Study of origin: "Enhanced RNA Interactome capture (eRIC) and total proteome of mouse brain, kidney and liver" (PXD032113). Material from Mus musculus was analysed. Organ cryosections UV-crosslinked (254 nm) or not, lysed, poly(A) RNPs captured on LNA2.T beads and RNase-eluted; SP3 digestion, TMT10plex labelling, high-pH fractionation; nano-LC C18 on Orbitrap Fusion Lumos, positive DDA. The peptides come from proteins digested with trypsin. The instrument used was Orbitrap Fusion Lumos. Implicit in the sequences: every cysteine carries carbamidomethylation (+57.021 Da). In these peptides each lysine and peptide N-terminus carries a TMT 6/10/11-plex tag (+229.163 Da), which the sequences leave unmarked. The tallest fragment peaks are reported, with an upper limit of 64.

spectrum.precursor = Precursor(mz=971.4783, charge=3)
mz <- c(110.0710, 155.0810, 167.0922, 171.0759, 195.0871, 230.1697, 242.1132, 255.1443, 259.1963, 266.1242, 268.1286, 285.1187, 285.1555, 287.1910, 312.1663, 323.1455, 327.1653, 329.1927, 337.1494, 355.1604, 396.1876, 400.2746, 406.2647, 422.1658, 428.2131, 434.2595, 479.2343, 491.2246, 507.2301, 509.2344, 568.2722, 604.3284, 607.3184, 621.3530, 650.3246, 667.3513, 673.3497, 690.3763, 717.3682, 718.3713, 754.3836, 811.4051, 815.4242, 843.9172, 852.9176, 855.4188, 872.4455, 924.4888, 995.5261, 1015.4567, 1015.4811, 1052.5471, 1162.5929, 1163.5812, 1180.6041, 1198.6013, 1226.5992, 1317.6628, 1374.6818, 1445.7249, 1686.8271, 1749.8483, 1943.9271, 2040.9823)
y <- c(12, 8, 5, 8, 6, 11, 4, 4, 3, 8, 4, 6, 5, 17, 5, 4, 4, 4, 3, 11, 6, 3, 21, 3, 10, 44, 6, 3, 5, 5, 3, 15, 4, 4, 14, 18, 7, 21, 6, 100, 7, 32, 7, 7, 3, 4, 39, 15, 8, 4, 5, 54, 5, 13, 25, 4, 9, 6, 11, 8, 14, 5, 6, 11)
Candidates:
1. GFP[Oxidation]GNPGPP[Oxidation]GSP[Oxidation]GAAGHQGAIGSP[Oxidation]GPAGPR 0.65
2. none of these 0.35
Precursor neutral mass: 2911.413 Da
Ions assigned: 110.0710 H immonium; 155.0810 internal-PG; 167.0922 internal-GH-CO; 171.0759 internal-P[Oxidation]G; 195.0871 internal-GH; 230.1697 whole tag; 242.1132 internal-P[Oxidation]GA; 255.1443 y2-NH3; 259.1963 a1; 266.1242 internal-HQ; 268.1286 internal-GPP[Oxidation]; 285.1187 internal-P[Oxidation]GN; 287.1910 b1; 312.1663 y3-NH3; 323.1455 internal-GHQ; 329.1927 y3; 355.1604 internal-PP[Oxidation]GS; 396.1876 internal-P[Oxidation]GPAG; 406.2647 a2; 434.2595 b2; 507.2301 internal-P[Oxidation]GAAGH; 509.2344 internal-PGPP[Oxidation]GS; 604.3284 b4; 650.3246 y7-NH3; 667.3513 y7; 690.3763 a5; 718.3713 b5; 754.3836 y8; 811.4051 y9; 815.4242 b6; 843.9172 y19²⁺; 855.4188 b7-NH3; 872.4455 b7; 924.4888 y10; 995.5261 y11; 1052.5471 y12; 1162.5929 y13-H2O; 1163.5812 y13-NH3; 1180.6041 y13; 1198.6013 a11; 1226.5992 b11; 1317.6628 y14; 1374.6818 y15; 1445.7249 y16; 1686.8271 y19; 1943.9271 y22; 2040.9823 y23